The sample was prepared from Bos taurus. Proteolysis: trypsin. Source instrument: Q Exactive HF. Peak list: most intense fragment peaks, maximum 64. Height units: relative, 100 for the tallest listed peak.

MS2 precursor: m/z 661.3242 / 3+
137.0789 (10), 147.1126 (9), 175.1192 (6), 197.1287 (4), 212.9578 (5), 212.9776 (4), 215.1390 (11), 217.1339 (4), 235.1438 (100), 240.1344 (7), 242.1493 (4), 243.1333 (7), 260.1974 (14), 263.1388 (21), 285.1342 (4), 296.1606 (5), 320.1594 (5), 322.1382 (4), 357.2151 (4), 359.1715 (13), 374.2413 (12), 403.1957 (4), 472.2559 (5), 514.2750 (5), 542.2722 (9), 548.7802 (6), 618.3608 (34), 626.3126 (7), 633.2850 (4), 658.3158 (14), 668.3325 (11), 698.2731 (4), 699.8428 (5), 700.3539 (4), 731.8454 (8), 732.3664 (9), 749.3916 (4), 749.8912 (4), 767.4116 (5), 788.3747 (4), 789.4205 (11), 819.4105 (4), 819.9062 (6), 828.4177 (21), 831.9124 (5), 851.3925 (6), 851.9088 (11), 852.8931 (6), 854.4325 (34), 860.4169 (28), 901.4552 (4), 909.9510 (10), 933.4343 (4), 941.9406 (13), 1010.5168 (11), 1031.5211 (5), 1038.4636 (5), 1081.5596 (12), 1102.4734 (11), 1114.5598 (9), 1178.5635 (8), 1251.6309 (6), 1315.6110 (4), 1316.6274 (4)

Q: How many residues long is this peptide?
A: 17 residues long.

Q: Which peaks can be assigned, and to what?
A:
a2 235.1438
y5 618.3608
y15 2+ 860.4169
y15-CH4SO 2+ 828.4177
b2 263.1388
y2 260.1974
y11 2+ 658.3158
y16 2+ 941.9406
internal-NPF 359.1715
y3 374.2413
y15-NH3 2+ 851.9088
y7 789.4205
y16-CH4SO 2+ 909.9510
y1 147.1126
y10-CH4SO 1114.5598
y10 1178.5635
y12 2+ 731.8454
y11-CH4SO 2+ 626.3126
b15-H2O 2+ 852.8931
y9 1031.5211
y14 2+ 831.9124
internal-PFNL 472.2559
b3 320.1594
b4-H2O 403.1957
y3-NH3 357.2151
internal-FH 285.1342
b8-H2O 933.4343
internal-YGT 322.1382
y11 1315.6110

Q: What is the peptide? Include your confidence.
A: VYGTVFHM(ox)NQGNPFNLK, probability 99%